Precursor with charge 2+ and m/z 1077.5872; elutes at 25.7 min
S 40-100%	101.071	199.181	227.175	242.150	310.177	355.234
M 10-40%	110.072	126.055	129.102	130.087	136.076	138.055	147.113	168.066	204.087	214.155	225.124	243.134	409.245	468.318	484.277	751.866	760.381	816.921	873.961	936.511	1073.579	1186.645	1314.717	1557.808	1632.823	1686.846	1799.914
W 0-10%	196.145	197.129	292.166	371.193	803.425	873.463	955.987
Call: ILQIENEGAIHREEIVYK, confident, 99%
Mass error: +5.5 ppm
Protein: C4a anaphylatoxin (LOC100059239, A0A9L0R7H5)
Taxon: Equus caballus
Residues whose order the peaks leave open: N6-E7, G8-I10, R12-E14
Annotated peaks:
- Q immonium, 101.071
- H immonium, 110.072
- y1-H2O, 129.102
- y1-NH3, 130.087
- Y immonium, 136.076
- y1, 147.113
- a2, 199.181
- int(LQ-CO), 214.155
- int(IE-H2O), 225.124
- b2, 227.175
- int(LQ), 242.150
- int(IE), 243.134
- y2-H2O, 292.166
- y2, 310.177
- b3, 355.234
- int(QIE), 371.193
- y3, 409.245
- b4, 468.318
- int(LQIE), 484.277
- b14(2+), 816.921
- b15(2+), 873.463
- b15(2+) M+1, 873.961
- y7, 936.511
- y16-NH3(2+), 955.987
- y8, 1073.579
- y11, 1314.717
- y13, 1557.808
- b14, 1632.823
- y14, 1686.846
- y15, 1799.914

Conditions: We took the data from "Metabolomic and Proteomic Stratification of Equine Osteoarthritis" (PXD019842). Taxonomy: Equus caballus. Recorded for this sample: material: synovial fluid; extract: ProteoMiner depleted. Peptides were generated by digestion with trypsin. Instrument: Q Exactive.